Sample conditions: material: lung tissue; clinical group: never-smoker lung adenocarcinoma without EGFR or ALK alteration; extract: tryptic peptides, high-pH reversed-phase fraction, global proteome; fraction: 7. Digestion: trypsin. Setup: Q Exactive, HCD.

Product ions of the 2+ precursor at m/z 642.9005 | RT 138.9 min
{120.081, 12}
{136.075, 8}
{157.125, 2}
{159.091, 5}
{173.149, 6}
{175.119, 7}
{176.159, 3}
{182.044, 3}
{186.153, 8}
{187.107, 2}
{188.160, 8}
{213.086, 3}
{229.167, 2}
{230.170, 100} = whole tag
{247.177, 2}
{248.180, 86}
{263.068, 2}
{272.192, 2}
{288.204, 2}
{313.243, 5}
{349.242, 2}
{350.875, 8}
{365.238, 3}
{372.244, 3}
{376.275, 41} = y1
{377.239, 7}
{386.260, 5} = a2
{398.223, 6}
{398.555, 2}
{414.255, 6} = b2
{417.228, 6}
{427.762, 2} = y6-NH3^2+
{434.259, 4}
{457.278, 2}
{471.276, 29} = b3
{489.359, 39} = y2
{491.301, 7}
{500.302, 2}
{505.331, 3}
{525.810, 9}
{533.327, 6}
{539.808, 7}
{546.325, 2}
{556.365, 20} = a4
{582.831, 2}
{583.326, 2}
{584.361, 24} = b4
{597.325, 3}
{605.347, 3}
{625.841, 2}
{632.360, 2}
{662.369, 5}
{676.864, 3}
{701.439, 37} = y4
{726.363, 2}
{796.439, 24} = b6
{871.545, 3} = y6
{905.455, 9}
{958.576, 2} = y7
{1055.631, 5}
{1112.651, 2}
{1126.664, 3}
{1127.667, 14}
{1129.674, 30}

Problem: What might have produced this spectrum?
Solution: (tmt)-PSGLPDLK(tmt) (very high)

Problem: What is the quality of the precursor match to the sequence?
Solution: By calculation the m/z is 642.9000, which means an error of +0.8 ppm.

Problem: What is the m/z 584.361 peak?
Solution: The m/z 584.361 peak is b4, meaning the first 4 residues (PSGL), charge 1+.

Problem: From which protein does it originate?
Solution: Biglycan (BGN, P21810), residues 293 to 300.

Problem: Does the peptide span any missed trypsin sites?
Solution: Zero missed sites.